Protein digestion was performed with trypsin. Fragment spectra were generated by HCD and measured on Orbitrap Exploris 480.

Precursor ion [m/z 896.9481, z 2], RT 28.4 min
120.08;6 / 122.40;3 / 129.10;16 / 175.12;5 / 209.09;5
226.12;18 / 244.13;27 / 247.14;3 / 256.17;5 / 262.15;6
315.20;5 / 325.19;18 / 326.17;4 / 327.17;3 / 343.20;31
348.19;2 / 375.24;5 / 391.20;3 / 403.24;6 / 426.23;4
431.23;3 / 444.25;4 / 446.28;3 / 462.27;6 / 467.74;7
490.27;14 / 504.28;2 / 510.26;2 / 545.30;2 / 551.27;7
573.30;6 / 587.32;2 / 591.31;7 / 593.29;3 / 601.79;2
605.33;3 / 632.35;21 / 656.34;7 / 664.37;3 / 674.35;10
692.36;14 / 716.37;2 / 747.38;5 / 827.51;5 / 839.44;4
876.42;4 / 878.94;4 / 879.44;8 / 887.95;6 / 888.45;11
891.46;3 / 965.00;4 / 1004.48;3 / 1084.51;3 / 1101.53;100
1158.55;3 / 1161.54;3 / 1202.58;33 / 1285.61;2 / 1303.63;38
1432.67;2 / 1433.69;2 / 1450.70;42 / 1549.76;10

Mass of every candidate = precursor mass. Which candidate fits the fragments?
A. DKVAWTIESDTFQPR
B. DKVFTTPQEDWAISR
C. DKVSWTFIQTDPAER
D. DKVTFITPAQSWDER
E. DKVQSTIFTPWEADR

DKVFTTPQEDWAISR, choice B. Counting the matched b and y ions gives 6 for A, 21 for B, 6 for C, 10 for D and 6 for E.

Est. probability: 99%
What each peak is: y9 1101.53, y12 1450.70, y11 1303.63, y10 1202.58, b3 343.20, b2 244.13, y5 632.35, b2-H2O 226.12, b3-H2O 325.19, b6 692.36, b4 490.27, parent-H2O++ M+1 888.45, b6-H2O 674.35, y13 1549.76, b5 591.31, y9++ 551.27, b5-H2O 573.30, y2 262.15, immonium F 120.08, a4 462.27, parent-H2O++ 887.95, y3 375.24, y6 747.38, y1 175.12, a3 315.20, b3-NH3 326.17, y7 876.42, y14++ 839.44, y8 1004.48, int. TPQ 327.17, int. VF 247.14, y9-NH3 1084.51, b10 1161.54, a6 664.37, y11-H2O 1285.61, int. VFT 348.19, y10++ 601.79